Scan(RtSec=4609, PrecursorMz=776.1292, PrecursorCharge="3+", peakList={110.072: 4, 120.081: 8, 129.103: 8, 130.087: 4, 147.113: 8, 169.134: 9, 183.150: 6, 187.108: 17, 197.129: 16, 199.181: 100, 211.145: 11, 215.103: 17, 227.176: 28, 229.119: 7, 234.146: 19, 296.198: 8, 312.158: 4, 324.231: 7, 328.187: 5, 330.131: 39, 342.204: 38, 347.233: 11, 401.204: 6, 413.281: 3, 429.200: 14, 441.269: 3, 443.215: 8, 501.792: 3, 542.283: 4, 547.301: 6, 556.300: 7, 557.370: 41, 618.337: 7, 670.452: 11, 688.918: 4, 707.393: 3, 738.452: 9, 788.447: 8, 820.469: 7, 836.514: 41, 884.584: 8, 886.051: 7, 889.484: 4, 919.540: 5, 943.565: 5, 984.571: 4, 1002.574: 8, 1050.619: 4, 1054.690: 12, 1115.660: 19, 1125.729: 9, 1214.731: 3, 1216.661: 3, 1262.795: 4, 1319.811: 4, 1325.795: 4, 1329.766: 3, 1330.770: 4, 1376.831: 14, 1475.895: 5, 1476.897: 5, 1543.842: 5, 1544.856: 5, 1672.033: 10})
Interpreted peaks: 147.113 -> y1, 234.146 -> y2, 347.233 -> y3, 557.370 -> y5, 670.452 -> y6, 884.584 -> y8, 1054.690 -> y10, 1125.729 -> y11, 1262.795 -> y12, 1319.811 -> y13, 1376.831 -> y14, 688.918 -> y14^2+, 1475.895 -> y15, 738.452 -> y15^2+, 1672.033 -> y17, 836.514 -> y17^2+, 886.051 -> y18^2+, 943.565 -> y19^2+, 1050.619 -> y21^2+, 227.176 -> b2, 342.204 -> b3, 441.269 -> b4, 556.300 -> b5, 1543.842 -> b16, 129.103 -> y1-H2O, 130.087 -> y1-NH3, 199.181 -> a2, 169.134 -> int. VP-CO, 183.150 -> int. LP-CO, 187.108 -> int. DV-CO, 197.129 -> int. VP, 211.145 -> int. LP, 215.103 -> int. DV, 229.119 -> int. ID, 296.198 -> int. VPV, 312.158 -> int. DVP, 324.231 -> int. ILP, 328.187 -> int. IDV, 330.131 -> int. DVD, 429.200 -> int. DVDV, 443.215 -> int. IDVD, 547.301 -> int. PVVGGH, 110.072 -> imm. H, 1476.897 -> y15 iso1, 1544.856 -> b16 iso1
Peptide candidates:
- LIDVDVPVVGGHAGITILPLLSK, probability 99%
Modifications: none
Formula: C108H184N26O30
Error: -0.6 ppm
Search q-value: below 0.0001
Order not shown by the fragments: P7-V8, G14-I15, P19-L20

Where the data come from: Peptides were generated by digestion with trypsin. Which fragmentation method? HCD.